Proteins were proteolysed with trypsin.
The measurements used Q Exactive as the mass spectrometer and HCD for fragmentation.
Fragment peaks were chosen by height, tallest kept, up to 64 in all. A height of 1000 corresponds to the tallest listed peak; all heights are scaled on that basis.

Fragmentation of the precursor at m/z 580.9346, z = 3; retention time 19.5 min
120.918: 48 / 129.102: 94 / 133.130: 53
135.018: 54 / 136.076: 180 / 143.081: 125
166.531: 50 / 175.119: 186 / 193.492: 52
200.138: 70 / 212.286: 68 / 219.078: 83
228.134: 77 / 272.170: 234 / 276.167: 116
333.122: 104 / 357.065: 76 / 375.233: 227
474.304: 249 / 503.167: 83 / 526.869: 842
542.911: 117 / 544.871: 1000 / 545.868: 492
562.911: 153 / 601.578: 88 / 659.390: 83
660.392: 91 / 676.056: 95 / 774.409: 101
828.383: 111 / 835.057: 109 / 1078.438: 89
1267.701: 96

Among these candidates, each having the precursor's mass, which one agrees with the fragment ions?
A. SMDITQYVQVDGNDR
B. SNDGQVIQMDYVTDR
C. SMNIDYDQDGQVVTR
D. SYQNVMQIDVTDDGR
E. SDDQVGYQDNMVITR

Pick C, SMNIDYDQDGQVVTR. The b and y ion matches total 2 for A, 1 for B, 8 for C, 1 for D and 2 for E.

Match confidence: 0.99
Peak identities: Y immonium at 136.076, y(1) at 175.119, b(2) at 219.078, y(2) at 276.167, b(3) at 333.122, y(3) at 375.233, y(4) at 474.304, y(6) at 659.390, y(7) at 774.409